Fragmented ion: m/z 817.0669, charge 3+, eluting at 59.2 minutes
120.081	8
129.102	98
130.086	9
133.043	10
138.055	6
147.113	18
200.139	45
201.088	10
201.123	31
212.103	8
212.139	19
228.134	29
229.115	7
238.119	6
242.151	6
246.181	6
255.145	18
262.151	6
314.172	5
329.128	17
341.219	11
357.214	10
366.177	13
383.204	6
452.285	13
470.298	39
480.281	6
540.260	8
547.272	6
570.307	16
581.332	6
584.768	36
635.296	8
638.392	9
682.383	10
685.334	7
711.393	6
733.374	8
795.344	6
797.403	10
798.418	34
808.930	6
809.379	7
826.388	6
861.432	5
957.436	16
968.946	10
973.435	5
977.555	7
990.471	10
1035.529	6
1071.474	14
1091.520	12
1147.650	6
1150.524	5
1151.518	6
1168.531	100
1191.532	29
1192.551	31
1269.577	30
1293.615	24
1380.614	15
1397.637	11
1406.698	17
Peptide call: DIKLPAC[+57.0215]PR[+0.9840]QTPNC[+57.0215]DTTSFVK
Estimated confidence: very likely
PTMs: carbamidomethylation on C7, citrullination on R9 and carbamidomethylation on C14 | Calculated mass: 2448.1777 Da | Intensity explained: 62% | Bond coverage: 16 of 20 | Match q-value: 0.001 | Protein match: Complement component c3-1 (C3, F8R8R0) | Order not fixed by the main ion series: D1-I2, P5-A6, P8-R9, S18-F19
Peak labels:
| m/z | ion |
|---|---|
| 1168.531 | y(10) |
| 129.102 | y(1)-H2O |
| 470.298 | b(4) |
| 584.768 | y(10)++ |
| 798.418 | b(7) |
| 201.123 | a(2) |
| 1269.577 | y(11) |
| 255.145 | int. PR[+0.9840] |
| 147.113 | y(1) |
| 329.128 | int. PAC[+57.0215] |
| 957.436 | y(8) |
| 1380.614 | y(12)-NH3 |
| 1071.474 | y(9) |
| 452.285 | b(4)-H2O |
| 1397.637 | y(12) |
| 133.043 | imm(C(cam)) |
| 797.403 | y(7) |
| 682.383 | y(6) |
| 357.214 | b(3) |
| 130.086 | y(1)-NH3 |
| 638.392 | b(6) |
| 212.103 | int. PN |
| 120.081 | imm(F) |
| 635.296 | y(11)++ |
| 229.115 | b(2) |
| 246.181 | y(2) |
| 826.388 | y(14)++ |
| 1151.518 | y(10)-NH3 |
| 1035.529 | b(9)-NH3 |
| 383.204 | int. PR[+0.9840]Q |
| 581.332 | y(5) |
| 480.281 | y(4) |
| 1150.524 | y(10)-H2O |

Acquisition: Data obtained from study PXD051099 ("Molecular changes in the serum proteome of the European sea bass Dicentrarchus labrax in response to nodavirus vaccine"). The sample was sourced from Dicentrarchus labrax. Sample details: material: blood serum. The enzyme used for digestion was trypsin. What were the spectra measured on? Orbitrap Exploris 480.